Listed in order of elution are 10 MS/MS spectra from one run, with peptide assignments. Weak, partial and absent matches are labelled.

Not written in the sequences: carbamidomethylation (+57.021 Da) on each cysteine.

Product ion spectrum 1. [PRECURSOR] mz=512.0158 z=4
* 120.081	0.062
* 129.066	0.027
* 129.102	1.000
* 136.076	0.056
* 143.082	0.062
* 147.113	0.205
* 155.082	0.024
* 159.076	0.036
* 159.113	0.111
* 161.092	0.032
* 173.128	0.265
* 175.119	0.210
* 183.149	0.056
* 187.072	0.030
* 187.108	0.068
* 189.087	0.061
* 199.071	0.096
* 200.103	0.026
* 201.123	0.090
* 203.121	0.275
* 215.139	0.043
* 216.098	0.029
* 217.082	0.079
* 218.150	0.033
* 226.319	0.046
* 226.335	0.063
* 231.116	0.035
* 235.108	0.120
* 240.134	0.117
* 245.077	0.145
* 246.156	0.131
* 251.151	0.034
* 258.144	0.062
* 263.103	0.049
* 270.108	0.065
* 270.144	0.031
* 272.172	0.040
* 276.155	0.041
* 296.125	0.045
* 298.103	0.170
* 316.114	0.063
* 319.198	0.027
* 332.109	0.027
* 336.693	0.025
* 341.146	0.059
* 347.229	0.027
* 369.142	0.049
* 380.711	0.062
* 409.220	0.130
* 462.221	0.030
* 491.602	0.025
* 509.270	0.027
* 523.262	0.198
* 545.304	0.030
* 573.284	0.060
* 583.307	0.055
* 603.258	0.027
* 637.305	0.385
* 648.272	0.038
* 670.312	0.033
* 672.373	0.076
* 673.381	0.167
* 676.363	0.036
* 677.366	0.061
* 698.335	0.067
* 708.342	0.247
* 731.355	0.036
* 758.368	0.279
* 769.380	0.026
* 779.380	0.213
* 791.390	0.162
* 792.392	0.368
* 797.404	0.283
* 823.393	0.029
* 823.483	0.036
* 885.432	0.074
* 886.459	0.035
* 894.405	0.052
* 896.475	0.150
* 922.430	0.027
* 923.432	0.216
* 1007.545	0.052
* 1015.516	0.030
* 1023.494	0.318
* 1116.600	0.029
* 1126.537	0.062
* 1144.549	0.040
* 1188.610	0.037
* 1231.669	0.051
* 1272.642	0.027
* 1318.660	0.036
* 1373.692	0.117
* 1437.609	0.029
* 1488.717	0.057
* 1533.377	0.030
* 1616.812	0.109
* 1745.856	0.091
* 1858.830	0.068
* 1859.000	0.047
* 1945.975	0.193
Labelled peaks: 147.113 -> y1 | 276.155 -> y2 | 758.368 -> y6 | 886.459 -> y7 | 1144.549 -> y9 | 1272.642 -> y10 | 1373.692 -> y11 | 1488.717 -> y12 | 1616.812 -> y13 | 1745.856 -> y14 | 1945.975 -> y16 | 187.108 -> b2 | 129.102 -> y1-H2O | 258.144 -> y2-H2O | 1126.537 -> y9-H2O | 159.113 -> a2
Match: VSLEKDTKEEKPQQQ(deam)EK
ID confidence: 0.35
Lower-ranked matches: VSLEKDTKEEKPQQ(deam)QEK (confidence 0.35); VSLEKDTKEEKPQ(deam)QQEK (confidence 0.30)
Species: Rattus norvegicus

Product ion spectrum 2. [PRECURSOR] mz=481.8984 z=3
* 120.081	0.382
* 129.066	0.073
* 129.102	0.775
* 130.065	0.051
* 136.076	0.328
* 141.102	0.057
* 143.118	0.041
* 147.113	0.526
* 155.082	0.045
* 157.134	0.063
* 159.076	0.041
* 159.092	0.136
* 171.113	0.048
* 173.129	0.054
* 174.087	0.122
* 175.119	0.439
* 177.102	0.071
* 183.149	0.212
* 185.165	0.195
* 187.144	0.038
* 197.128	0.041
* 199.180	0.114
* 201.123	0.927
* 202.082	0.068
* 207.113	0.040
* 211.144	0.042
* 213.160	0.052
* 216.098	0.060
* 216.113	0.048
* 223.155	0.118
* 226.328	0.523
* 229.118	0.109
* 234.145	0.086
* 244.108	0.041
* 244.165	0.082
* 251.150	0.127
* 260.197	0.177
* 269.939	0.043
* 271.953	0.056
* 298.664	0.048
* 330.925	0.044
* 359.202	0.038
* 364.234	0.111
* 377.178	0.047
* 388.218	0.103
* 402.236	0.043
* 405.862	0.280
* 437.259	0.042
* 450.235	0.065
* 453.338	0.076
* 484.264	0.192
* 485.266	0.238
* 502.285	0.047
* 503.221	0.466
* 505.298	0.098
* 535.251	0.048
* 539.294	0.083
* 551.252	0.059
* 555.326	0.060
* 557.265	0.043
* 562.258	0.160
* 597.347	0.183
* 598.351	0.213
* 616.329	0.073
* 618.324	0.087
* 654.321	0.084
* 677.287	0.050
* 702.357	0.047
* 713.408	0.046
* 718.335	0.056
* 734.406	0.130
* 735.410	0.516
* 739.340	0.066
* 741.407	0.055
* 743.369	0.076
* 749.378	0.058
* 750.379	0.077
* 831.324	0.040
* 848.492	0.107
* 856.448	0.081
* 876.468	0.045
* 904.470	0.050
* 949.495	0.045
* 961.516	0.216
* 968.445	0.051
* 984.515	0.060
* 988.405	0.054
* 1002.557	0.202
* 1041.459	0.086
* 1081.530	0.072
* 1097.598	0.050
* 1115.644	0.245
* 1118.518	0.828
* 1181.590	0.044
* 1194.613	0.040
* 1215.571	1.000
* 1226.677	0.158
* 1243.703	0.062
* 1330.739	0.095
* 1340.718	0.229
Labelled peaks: 175.119 -> y1 | 377.178 -> y3 | 562.258 -> y5 | 677.287 -> y6 | 503.221 -> y9++ | 1118.518 -> y10 | 1215.571 -> y11 | 405.862 -> y11+++ | 229.118 -> b2 | 988.405 -> y9-NH3 | 551.252 -> y10-NH3++ | 750.379 -> b7-NH3 | 201.123 -> a2 | 539.294 -> PLGRD internal | 654.321 -> PLGRDN(deam) internal
Match: DLPLGRDN(deam)GQSDR
ID confidence: 0.98
Lower-ranked matches: none in contention
Monoisotopic mass: 1442.6750 Da
Precursor mass error: -1.1 ppm
Species: Rattus norvegicus

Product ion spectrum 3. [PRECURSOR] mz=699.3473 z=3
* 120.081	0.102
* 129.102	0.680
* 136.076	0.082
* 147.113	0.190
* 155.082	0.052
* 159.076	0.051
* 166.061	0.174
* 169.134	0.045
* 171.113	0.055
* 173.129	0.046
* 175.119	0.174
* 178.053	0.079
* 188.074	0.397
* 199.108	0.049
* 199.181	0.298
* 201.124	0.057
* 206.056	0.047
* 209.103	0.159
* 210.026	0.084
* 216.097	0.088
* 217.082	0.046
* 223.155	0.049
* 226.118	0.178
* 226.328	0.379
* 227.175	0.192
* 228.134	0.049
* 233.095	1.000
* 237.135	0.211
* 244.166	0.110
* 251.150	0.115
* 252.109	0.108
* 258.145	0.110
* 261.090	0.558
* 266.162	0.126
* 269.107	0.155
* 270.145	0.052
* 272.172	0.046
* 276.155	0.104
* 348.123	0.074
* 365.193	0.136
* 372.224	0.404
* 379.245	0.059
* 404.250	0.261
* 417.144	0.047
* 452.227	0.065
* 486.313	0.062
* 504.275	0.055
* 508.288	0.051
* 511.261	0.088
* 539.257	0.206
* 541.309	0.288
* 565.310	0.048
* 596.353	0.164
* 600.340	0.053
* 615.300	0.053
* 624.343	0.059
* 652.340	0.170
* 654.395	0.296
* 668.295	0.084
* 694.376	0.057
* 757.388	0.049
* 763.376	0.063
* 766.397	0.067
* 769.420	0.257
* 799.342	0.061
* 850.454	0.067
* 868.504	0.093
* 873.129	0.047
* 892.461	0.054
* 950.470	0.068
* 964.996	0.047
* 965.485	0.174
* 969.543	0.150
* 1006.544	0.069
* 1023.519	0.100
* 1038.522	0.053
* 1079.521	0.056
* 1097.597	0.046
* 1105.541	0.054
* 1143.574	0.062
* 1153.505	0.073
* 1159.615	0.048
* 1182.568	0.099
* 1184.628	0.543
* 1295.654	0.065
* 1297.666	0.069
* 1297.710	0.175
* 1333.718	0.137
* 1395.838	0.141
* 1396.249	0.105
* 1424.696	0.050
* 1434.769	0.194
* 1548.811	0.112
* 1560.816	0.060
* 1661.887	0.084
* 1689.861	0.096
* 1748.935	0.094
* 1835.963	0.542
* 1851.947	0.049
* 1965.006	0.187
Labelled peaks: 147.113 -> y1 | 276.155 -> y2 | 404.250 -> y3 | 541.309 -> y4 | 654.395 -> y5 | 769.420 -> y6 | 969.543 -> y8 | 1097.597 -> y9 | 1184.628 -> y10 | 1297.710 -> y11 | 1434.769 -> y12 | 1548.811 -> y13 | 1661.887 -> y14 | 1748.935 -> y15 | 1835.963 -> y16 | 1965.006 -> y17 | 261.090 -> b2 | 348.123 -> b3 | 799.342 -> b7 | 129.102 -> y1-H2O | 258.145 -> y2-H2O | 766.397 -> y13-NH3++ | 417.144 -> b4-H2O | 233.095 -> a2 | 365.193 -> INH internal | 379.245 -> IHK internal | 452.227 -> SINH internal | 508.288 -> IHKE internal
Match: MESSINHISQTVDIHKEK
ID confidence: 0.90
Lower-ranked matches: none in contention
Monoisotopic mass: 2095.0368 Da
Precursor mass error: -8.0 ppm

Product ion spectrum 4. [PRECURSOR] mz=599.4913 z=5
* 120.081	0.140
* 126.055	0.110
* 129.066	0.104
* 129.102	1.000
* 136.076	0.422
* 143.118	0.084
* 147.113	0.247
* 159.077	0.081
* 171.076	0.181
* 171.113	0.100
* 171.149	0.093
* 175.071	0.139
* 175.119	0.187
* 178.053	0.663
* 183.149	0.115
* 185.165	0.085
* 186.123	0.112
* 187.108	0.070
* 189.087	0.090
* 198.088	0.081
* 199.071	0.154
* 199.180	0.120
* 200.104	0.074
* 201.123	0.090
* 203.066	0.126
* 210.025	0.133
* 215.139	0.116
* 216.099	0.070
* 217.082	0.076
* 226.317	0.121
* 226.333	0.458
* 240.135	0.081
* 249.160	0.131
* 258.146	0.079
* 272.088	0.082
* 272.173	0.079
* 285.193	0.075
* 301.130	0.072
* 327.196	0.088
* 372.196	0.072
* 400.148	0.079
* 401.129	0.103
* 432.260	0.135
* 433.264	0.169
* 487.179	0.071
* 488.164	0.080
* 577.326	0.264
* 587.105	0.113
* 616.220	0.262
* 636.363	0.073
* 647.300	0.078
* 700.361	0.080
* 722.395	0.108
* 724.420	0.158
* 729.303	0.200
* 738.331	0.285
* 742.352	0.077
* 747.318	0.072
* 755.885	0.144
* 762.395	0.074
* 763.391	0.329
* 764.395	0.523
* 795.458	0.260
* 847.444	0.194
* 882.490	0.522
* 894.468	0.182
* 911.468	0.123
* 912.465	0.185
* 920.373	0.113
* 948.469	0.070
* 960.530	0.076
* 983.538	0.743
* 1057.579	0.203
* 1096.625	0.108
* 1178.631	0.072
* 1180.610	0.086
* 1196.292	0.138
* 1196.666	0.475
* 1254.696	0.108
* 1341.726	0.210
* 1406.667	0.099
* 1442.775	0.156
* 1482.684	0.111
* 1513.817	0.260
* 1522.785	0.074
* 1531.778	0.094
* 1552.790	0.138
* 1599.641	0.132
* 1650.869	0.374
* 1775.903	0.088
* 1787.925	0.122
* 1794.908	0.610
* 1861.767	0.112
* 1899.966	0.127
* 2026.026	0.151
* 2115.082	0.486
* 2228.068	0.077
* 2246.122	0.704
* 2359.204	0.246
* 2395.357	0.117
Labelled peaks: 175.119 -> y1 | 272.173 -> y2 | 327.196 -> y6++ | 724.420 -> y7 | 795.458 -> y8 | 882.490 -> y9 | 983.538 -> y10 | 1096.625 -> y11 | 577.326 -> y12++ | 1254.696 -> y13 | 1341.726 -> y14 | 1442.775 -> y15 | 1513.817 -> y16 | 1650.869 -> y17 | 1787.925 -> y18 | 894.468 -> y18++ | 2115.082 -> y21 | 2246.122 -> y22 | 2359.204 -> y23 | 216.099 -> b2 | 747.318 -> b7 | 636.363 -> y6-NH3 | 2026.026 -> y20-H2O | 198.088 -> b2-H2O | 199.071 -> b2-NH3 | 400.148 -> b4-H2O | 401.129 -> b4-NH3 | 487.179 -> b5-H2O | 488.164 -> b5-NH3 | 616.220 -> b6-H2O | 729.303 -> b7-H2O | 200.104 -> AAG internal
Match: QSSDSELMAQQHHATSTGLTSAAGPARPR as its M+1 isotope
ID confidence: 0.99
Lower-ranked matches: none in contention
Monoisotopic mass: 2991.4217 Da

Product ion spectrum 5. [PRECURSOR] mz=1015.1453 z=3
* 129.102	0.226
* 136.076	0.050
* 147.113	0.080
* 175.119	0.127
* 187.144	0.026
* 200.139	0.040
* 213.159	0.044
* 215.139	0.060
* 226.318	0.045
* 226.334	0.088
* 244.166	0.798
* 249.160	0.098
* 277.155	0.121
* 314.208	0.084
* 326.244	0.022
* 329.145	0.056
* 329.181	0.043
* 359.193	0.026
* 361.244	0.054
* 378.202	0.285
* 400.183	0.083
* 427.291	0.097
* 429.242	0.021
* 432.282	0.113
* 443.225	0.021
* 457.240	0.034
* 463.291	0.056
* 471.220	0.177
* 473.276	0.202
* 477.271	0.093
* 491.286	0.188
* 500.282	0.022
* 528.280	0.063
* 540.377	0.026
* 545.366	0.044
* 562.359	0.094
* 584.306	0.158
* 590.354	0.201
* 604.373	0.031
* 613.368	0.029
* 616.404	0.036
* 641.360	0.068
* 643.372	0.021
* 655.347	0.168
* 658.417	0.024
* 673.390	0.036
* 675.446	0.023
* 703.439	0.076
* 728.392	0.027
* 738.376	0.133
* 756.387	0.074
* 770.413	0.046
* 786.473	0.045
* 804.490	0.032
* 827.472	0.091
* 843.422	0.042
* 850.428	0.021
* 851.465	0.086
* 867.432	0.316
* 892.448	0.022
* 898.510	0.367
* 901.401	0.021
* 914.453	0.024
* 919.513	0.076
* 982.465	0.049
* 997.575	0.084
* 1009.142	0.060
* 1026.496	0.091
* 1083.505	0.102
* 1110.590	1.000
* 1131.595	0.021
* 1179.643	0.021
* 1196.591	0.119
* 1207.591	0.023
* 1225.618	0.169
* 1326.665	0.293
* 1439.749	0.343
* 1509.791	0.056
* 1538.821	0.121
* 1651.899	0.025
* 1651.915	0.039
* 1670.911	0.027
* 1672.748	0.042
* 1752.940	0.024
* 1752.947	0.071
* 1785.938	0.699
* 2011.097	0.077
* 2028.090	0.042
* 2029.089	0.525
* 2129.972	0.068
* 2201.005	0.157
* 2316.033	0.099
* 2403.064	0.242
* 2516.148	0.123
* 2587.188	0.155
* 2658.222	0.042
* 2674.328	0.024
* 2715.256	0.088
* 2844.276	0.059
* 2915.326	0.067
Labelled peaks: 175.119 -> y1 | 1026.496 -> y9 | 1672.748 -> y16 | 901.401 -> y17++ | 2129.972 -> y21 | 2201.005 -> y22 | 2316.033 -> y23 | 2403.064 -> y24 | 2516.148 -> y25 | 2587.188 -> y26 | 2658.222 -> y27 | 2715.256 -> y28 | 2844.276 -> y29 | 2915.326 -> y30 | 200.139 -> b2 | 329.181 -> b3 | 457.240 -> b5 | 528.280 -> b6 | 641.360 -> b7 | 728.392 -> b8 | 843.422 -> b9 | 914.453 -> b10 | 429.242 -> a5 | 500.282 -> a6 | 613.368 -> a7 | 1009.142 -> precursor-H2O+++ | 136.076 -> immonium Y
Match: KAEGAALSN(deam)ATGAVESTSQAGDRGSVSSYDR
ID confidence: 0.90
Lower-ranked matches: none in contention
Monoisotopic mass: 3042.4126 Da
Precursor mass error: +0.5 ppm
Species: Rattus norvegicus

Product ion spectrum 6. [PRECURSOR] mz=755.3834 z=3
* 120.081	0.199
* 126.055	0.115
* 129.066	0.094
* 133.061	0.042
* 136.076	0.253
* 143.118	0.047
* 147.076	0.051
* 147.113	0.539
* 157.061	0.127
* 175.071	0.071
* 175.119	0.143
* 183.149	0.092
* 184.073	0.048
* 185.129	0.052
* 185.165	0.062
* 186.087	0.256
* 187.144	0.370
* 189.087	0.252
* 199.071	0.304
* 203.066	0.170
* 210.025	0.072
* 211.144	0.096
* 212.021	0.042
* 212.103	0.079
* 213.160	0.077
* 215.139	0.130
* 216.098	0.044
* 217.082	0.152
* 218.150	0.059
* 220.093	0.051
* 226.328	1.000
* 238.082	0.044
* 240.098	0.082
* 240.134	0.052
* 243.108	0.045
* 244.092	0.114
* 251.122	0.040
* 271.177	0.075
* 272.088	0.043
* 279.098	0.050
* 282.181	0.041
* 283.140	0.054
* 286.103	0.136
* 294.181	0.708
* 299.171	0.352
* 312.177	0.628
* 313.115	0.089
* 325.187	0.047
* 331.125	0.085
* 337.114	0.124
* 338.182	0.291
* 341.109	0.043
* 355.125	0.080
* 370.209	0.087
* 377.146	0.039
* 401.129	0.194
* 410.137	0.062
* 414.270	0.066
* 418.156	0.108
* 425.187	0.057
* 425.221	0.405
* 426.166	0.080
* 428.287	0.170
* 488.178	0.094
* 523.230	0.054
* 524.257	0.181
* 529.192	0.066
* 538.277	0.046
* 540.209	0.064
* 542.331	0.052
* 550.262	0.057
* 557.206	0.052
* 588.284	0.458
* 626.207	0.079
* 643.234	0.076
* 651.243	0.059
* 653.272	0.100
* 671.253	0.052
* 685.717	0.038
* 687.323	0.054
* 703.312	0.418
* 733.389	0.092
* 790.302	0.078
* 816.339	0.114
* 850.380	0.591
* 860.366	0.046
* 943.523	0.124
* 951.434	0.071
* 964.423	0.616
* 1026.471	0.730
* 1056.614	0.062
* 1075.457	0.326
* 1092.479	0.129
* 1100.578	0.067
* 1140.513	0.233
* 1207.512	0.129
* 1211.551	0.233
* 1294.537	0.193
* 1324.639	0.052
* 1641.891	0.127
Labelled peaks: 175.119 -> y1 | 312.177 -> y2 | 524.257 -> y4 | 687.323 -> y5 | 850.380 -> y6 | 951.434 -> y7 | 215.139 -> b2 | 733.389 -> b7 | 943.523 -> b9 | 1056.614 -> b10 | 187.144 -> a2 | 120.081 -> immonium F | 136.076 -> immonium Y
Match: TLGGEKFPLIEQTYYPN(deam)HR
ID confidence: 0.98
Lower-ranked matches: none in contention
Monoisotopic mass: 2263.1273 Da
Precursor mass error: +0.5 ppm
Species: Rattus norvegicus

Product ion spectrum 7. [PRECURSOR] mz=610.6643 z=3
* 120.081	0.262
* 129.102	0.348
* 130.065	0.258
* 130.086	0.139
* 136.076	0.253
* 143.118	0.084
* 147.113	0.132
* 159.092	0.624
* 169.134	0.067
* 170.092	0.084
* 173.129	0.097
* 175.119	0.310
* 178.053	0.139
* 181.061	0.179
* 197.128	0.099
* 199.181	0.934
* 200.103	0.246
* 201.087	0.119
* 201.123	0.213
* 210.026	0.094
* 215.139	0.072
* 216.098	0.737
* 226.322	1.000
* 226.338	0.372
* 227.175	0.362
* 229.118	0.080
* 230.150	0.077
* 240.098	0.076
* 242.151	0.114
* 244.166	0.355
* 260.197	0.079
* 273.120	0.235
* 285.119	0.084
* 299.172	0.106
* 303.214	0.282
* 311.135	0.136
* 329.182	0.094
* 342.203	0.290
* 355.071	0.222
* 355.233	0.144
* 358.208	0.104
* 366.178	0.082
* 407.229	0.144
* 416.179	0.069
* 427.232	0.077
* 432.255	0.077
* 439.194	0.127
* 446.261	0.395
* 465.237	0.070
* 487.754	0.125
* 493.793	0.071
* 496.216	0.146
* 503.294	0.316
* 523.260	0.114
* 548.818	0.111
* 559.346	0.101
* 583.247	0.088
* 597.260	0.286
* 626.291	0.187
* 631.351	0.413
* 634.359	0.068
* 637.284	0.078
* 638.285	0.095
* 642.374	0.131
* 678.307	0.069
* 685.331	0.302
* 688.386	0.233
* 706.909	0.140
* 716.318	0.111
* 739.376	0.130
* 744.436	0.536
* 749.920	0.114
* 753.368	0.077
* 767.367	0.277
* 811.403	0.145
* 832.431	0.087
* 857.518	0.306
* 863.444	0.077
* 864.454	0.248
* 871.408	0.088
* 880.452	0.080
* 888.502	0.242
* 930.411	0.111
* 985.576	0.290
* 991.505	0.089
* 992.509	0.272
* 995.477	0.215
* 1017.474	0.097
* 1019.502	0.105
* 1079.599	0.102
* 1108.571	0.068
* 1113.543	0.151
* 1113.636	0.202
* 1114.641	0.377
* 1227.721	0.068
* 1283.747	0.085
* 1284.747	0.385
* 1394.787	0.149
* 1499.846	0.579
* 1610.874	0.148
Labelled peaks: 147.113 -> y1 | 260.197 -> y2 | 857.518 -> y7 | 985.576 -> y8 | 1114.641 -> y9 | 1284.747 -> y11 | 216.098 -> b2 | 129.102 -> y1-H2O | 130.086 -> y1-NH3 | 548.818 -> y9-H2O++ | 634.359 -> y11-NH3++
Match: QSELSVAEQEQALRLK as its M+1 isotope
ID confidence: 0.55
Lower-ranked matches: none in contention

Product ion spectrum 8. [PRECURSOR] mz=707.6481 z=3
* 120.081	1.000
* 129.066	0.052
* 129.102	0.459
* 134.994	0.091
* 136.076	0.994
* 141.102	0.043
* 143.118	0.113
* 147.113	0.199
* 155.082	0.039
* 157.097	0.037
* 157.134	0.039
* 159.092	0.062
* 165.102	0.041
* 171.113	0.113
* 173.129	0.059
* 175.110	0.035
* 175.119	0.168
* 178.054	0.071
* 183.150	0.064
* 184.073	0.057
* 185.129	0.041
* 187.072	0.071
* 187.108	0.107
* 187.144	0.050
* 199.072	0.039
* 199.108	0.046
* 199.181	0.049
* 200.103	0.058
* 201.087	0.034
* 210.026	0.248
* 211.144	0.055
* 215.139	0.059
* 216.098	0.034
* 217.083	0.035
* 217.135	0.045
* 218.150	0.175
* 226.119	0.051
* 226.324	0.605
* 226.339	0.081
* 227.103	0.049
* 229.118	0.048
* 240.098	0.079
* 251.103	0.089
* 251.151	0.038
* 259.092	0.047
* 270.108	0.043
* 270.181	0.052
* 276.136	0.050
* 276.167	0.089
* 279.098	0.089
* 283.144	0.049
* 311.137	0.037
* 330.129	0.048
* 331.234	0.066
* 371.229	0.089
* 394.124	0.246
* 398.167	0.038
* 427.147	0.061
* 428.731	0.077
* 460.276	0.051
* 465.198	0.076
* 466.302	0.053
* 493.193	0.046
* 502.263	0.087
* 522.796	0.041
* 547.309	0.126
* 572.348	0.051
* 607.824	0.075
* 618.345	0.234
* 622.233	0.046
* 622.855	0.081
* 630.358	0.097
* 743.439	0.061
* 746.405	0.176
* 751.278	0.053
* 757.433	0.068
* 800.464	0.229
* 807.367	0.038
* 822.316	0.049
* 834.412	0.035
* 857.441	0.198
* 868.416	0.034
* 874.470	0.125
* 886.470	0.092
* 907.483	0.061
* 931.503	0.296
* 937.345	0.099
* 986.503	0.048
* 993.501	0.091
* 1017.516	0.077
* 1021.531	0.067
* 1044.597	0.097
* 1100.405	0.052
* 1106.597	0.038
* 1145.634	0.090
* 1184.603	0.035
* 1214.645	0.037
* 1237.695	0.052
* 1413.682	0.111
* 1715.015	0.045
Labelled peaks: 147.113 -> y1 | 218.150 -> y2 | 331.234 -> y3 | 460.276 -> y4 | 547.309 -> y5 | 618.345 -> y6 | 746.405 -> y7 | 874.470 -> y8 | 1021.531 -> y9 | 1184.603 -> y10 | 279.098 -> b2 | 394.124 -> b3 | 493.193 -> b4 | 622.233 -> b5 | 751.278 -> b6 | 822.316 -> b7 | 937.345 -> b8 | 1100.405 -> b9 | 129.102 -> y1-H2O | 857.441 -> y8-NH3 | 428.731 -> y8-H2O++ | 502.263 -> y9-H2O++ | 251.103 -> a2 | 465.198 -> a4 | 157.134 -> LA-CO internal | 185.129 -> LA internal | 187.072 -> AN(deam) internal | 199.072 -> SE-H2O internal | 200.103 -> QA internal | 201.087 -> EA internal | 217.083 -> SE internal | 229.118 -> VE internal | 259.092 -> EE internal | 276.136 -> FQ internal | 283.144 -> YF-CO internal | 311.137 -> YF internal | 330.129 -> DDV internal | 120.081 -> immonium F | 136.076 -> immonium Y
Match: YDDVEEAN(deam)YFQQASELAK
ID confidence: 0.90
Lower-ranked matches: none in contention
Monoisotopic mass: 2119.9222 Da
Precursor mass error: +0.1 ppm
Species: Rattus norvegicus

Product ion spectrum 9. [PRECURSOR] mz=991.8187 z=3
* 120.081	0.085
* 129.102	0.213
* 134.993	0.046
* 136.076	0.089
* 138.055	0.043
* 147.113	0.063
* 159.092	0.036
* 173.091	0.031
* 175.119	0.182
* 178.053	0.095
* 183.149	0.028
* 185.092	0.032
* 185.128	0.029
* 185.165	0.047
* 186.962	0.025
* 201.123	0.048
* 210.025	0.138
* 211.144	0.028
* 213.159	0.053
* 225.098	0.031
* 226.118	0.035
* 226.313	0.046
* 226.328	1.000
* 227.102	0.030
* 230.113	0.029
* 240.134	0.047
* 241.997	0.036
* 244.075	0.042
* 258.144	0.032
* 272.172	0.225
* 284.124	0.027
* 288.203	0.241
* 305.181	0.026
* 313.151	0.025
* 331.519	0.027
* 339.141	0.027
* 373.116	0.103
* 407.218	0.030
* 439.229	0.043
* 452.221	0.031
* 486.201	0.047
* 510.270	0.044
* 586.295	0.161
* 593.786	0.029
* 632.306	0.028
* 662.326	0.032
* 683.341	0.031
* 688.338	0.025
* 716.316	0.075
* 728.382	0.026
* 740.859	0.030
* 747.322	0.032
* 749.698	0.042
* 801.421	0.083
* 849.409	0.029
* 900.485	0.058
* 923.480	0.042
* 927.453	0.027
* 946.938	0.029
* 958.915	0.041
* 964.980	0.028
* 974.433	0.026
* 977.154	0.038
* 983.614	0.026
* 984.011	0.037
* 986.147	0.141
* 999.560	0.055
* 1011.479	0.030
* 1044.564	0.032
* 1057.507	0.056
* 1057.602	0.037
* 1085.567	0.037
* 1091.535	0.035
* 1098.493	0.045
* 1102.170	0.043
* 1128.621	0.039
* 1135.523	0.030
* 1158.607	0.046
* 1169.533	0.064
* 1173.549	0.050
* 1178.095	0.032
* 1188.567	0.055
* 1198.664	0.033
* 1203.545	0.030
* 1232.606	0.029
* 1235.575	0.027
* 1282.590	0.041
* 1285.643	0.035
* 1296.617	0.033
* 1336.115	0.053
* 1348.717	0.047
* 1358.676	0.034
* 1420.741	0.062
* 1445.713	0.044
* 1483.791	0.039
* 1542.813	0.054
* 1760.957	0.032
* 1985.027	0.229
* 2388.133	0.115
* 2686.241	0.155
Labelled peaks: 175.119 -> y1 | 288.203 -> y2 | 1057.602 -> y10 | 1542.813 -> y14 | 2388.133 -> y21 | 586.295 -> b5 | 407.218 -> b7++ | 716.316 -> b12++ | 958.915 -> b16++ | 2686.241 -> b24 | 120.081 -> b2-NH3++ | 986.147 -> precursor-NH3+++ | 240.134 -> SGI-H2O internal | 258.144 -> SGI internal
Match: RVTNDARENEMDENLEQVSGIIGN(deam)LR
ID confidence: 0.45
Lower-ranked matches: none in contention

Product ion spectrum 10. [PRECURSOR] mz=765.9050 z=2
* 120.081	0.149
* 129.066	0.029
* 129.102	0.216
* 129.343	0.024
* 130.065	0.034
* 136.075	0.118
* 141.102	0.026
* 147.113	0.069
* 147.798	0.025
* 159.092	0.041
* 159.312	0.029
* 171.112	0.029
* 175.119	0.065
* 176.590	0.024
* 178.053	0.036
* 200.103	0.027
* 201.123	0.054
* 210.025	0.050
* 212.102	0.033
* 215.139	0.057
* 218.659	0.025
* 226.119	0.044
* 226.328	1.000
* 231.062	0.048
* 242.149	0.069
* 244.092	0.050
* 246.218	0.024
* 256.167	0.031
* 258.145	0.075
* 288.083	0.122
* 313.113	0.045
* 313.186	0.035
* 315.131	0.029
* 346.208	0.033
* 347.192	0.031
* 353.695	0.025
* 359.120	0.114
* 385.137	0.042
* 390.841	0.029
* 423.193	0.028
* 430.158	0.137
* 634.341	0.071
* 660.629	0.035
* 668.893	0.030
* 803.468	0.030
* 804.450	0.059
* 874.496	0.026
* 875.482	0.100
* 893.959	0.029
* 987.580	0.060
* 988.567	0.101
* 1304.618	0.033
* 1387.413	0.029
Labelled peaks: 147.113 -> y1 | 347.192 -> y3 | 634.341 -> y6 | 804.450 -> y8 | 875.482 -> y9 | 988.567 -> y10 | 231.062 -> b2 | 288.083 -> b3 | 359.120 -> b4 | 430.158 -> b5 | 129.102 -> y1-H2O | 258.145 -> y2-H2O | 200.103 -> GAA internal | 242.149 -> AAV internal | 244.092 -> DGA internal | 256.167 -> AAI internal | 313.186 -> GAAI internal | 315.131 -> DGAA internal
Match: DDGAAILAAVSSIAQ(deam)K
ID confidence: 0.90
Lower-ranked matches: none in contention
Monoisotopic mass: 1529.7937 Da
Precursor mass error: +1.1 ppm
Species: Rattus norvegicus

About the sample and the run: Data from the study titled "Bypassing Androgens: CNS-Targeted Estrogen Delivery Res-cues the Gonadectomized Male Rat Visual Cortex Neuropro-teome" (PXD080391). The specimen is from Rattus norvegicus. The sample: strain: Brown Norway; material: visual cortex. Digested with trypsin. Tandem mass spectra were obtained on Orbitrap Exploris 480.